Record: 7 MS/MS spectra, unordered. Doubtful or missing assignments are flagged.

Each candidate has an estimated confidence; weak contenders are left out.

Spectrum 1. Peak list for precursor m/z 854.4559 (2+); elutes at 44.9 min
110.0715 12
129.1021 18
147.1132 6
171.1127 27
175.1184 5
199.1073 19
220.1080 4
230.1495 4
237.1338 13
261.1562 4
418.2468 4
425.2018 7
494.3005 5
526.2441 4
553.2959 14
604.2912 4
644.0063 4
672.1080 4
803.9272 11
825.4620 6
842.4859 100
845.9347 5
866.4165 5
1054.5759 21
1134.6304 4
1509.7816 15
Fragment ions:
m/z 175.1184: y1+
m/z 842.4859: y7+
m/z 1054.5759: y9+
m/z 1509.7816: y13+
m/z 803.9272: y14++
m/z 199.1073: b2+
m/z 425.2018: b4+
m/z 526.2441: b5+
m/z 866.4165: b8+
m/z 418.2468: y3-NH3+
m/z 825.4620: y7-NH3+
m/z 171.1127: a2+
m/z 845.9347: parent-NH3++
m/z 230.1495: internal TK
m/z 553.2959: internal PPETK
Candidate: TPPETKPDPPVNFLR 0.99
Intensity explained: 76%
Bond coverage: 7 of 14
Neutral mass: 1706.897 Da

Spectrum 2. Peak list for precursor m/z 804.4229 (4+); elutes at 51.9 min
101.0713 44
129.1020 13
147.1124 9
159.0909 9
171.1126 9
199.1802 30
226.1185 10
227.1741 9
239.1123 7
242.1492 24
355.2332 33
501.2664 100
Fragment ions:
m/z 147.1124: y1+
m/z 501.2664: y4+
m/z 227.1741: b2+
m/z 355.2332: b3+
m/z 129.1020: y1-H2O+
m/z 199.1802: a2+
m/z 171.1126: internal GI
m/z 226.1185: internal PQ
m/z 242.1492: internal LQ
m/z 101.0713: imm Q
Candidate: LLQIAGISPHGNALGASM(+15.99)QQQVNQQIPQEK 0.60
Neutral mass: 3213.662 Da

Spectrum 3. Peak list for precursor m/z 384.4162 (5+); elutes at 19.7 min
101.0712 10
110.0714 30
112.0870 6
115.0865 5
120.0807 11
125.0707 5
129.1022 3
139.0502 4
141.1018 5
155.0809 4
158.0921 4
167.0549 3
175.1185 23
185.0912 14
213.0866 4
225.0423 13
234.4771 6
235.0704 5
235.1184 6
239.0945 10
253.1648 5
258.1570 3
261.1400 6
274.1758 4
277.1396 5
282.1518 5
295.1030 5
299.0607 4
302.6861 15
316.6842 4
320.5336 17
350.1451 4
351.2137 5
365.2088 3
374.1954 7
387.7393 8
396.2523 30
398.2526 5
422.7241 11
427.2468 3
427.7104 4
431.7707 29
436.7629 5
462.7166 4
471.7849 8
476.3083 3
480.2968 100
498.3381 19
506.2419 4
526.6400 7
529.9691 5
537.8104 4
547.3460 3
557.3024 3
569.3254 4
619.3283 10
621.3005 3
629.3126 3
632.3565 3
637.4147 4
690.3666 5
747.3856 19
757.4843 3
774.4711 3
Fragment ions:
m/z 175.1185: y1+
m/z 498.3381: y4+
m/z 396.2523: y6++
m/z 431.7707: y7++
m/z 480.2968: y8++
m/z 320.5336: y8+++
m/z 537.8104: y9++
m/z 526.6400: y13+++
m/z 569.3254: y15+++
m/z 213.0866: b2+
m/z 422.7241: b8++
m/z 282.1518: b8+++
m/z 158.0921: y1-NH3+
m/z 637.4147: y5-NH3+
m/z 774.4711: y6-NH3+
m/z 387.7393: y6-NH3++
m/z 471.7849: y8-NH3++
m/z 185.0912: a2+
m/z 155.0809: internal PG
m/z 235.1184: internal PH
m/z 350.1451: internal PHD
m/z 398.2526: internal GALR
m/z 506.2419: internal RPHD
m/z 110.0714: imm H
m/z 112.0870: imm R-NH3
Candidate: DPGALRPHDPAHRPLLR 0.99
Intensity explained: 61%
Bond coverage: 8 of 16
Neutral mass: 1917.045 Da

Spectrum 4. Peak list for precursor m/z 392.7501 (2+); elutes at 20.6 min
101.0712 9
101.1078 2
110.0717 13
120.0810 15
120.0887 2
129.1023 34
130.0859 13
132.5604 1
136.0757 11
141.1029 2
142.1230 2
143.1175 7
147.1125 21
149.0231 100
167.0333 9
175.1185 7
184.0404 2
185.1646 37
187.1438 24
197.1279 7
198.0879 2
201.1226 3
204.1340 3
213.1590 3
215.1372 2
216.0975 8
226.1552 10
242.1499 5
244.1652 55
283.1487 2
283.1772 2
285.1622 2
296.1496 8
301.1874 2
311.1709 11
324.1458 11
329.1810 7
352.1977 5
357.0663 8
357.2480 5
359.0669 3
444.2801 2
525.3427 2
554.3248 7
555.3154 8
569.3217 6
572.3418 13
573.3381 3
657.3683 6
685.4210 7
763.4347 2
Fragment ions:
m/z 147.1125: y1+
m/z 244.1652: y2+
m/z 357.2480: y3+
m/z 444.2801: y4+
m/z 572.3418: y5+
m/z 685.4210: y6+
m/z 213.1590: b2+
m/z 129.1023: y1-H2O+
m/z 130.0859: y1-NH3+
m/z 226.1552: y2-H2O+
m/z 554.3248: y5-H2O+
m/z 555.3154: y5-NH3+
m/z 185.1646: a2+
m/z 311.1709: internal IQS-H2O
m/z 329.1810: internal IQS
m/z 101.0712: imm Q
m/z 101.1078: imm K
Candidate: VIQSLPK 0.99
Intensity explained: 46%
Bond coverage: 6 of 6
Neutral mass: 783.486 Da

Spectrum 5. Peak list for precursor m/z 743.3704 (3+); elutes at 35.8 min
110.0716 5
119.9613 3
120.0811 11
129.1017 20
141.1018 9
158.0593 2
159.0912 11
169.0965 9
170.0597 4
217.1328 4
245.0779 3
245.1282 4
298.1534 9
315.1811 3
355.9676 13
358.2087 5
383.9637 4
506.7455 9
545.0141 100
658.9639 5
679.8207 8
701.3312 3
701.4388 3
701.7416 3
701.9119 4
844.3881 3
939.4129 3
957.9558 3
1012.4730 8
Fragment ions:
m/z 358.2087: y3+
m/z 844.3881: y7+
m/z 1012.4730: y9+
m/z 506.7455: y9++
m/z 315.1811: b2+
m/z 129.1017: y1-H2O+
m/z 298.1534: b2-NH3+
m/z 110.0716: imm H
m/z 120.0811: imm F
m/z 159.0912: imm W
Candidate: WKELSKEDLSPAFDHSPNK 0.60
Neutral mass: 2227.089 Da

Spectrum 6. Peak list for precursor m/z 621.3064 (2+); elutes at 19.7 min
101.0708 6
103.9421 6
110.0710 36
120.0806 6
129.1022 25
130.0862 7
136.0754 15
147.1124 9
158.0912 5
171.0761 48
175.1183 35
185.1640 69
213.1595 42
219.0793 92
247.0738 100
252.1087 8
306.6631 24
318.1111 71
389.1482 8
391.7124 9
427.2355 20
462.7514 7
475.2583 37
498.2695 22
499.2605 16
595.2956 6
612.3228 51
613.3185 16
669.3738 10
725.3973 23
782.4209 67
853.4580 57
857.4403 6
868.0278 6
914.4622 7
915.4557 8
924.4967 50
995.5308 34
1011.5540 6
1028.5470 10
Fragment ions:
m/z 175.1183: y1+
m/z 475.2583: y4+
m/z 612.3228: y5+
m/z 725.3973: y6+
m/z 782.4209: y7+
m/z 391.7124: y7++
m/z 853.4580: y8+
m/z 427.2355: y8++
m/z 924.4967: y9+
m/z 462.7514: y9++
m/z 995.5308: y10+
m/z 498.2695: y10++
m/z 247.0738: b2+
m/z 318.1111: b3+
m/z 389.1482: b4+
m/z 158.0912: y1-NH3+
m/z 595.2956: y5-NH3+
m/z 219.0793: a2+
m/z 110.0710: imm H
Candidate: DMAAAGLHSNVR 0.99
Intensity explained: 68%
Bond coverage: 8 of 11
Neutral mass: 1240.598 Da

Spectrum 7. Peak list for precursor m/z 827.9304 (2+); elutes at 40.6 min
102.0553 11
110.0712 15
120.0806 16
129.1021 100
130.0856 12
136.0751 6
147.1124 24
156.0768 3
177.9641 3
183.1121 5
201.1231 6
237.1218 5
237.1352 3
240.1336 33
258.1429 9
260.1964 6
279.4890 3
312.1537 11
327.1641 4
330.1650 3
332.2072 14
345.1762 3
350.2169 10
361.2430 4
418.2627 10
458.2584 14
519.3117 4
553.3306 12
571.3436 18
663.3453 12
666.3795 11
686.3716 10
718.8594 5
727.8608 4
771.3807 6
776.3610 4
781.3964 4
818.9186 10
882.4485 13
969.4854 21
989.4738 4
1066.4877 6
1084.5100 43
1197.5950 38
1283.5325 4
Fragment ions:
m/z 147.1124: y1+
m/z 260.1964: y2+
m/z 361.2430: y3+
m/z 418.2627: y4+
m/z 519.3117: y5+
m/z 666.3795: y6+
m/z 882.4485: y8+
m/z 969.4854: y9+
m/z 1084.5100: y10+
m/z 1197.5950: y11+
m/z 663.3453: y12++
m/z 771.3807: y14++
m/z 201.1231: b2+
m/z 330.1650: b3+
m/z 458.2584: b4+
m/z 571.3436: b5+
m/z 686.3716: b6+
m/z 989.4738: b9+
m/z 129.1021: y1-H2O+
m/z 130.0856: y1-NH3+
m/z 718.8594: y13-H2O++
m/z 183.1121: b2-H2O+
m/z 312.1537: b3-H2O+
m/z 553.3306: b5-H2O+
m/z 818.9186: parent-H2O++
m/z 240.1336: internal EK-H2O
m/z 258.1429: internal EK
m/z 327.1641: internal SEK-H2O
m/z 345.1762: internal SEK
m/z 102.0553: imm E
m/z 120.0806: imm F
Candidate: LSEKLDSTDFTGTIK 0.99
Intensity explained: 85%
Bond coverage: 13 of 14
Neutral mass: 1653.846 Da

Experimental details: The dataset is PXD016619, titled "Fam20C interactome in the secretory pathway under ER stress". The origin of the sample is Homo sapiens. The study asks how the secretory pathway kinase Fam20C acts during ER stress. HepG2 cells expressing FLAG-tagged Fam20C were treated with DMSO or thapsigargin, and Fam20C-interacting proteins were immunoprecipitated and identified by LC-MS/MS. PDI immunoprecipitates were also analysed to map phosphorylation sites. Anti-FLAG immunoprecipitation from HepG2 lysates, SDS-PAGE, in-gel trypsin digestion; nano-LC on C18 column, Q Exactive, data-dependent top-20 HCD, positive mode. Digestion of the proteins employed trypsin. Spectra were acquired by HCD fragmentation; the instrument was Q Exactive.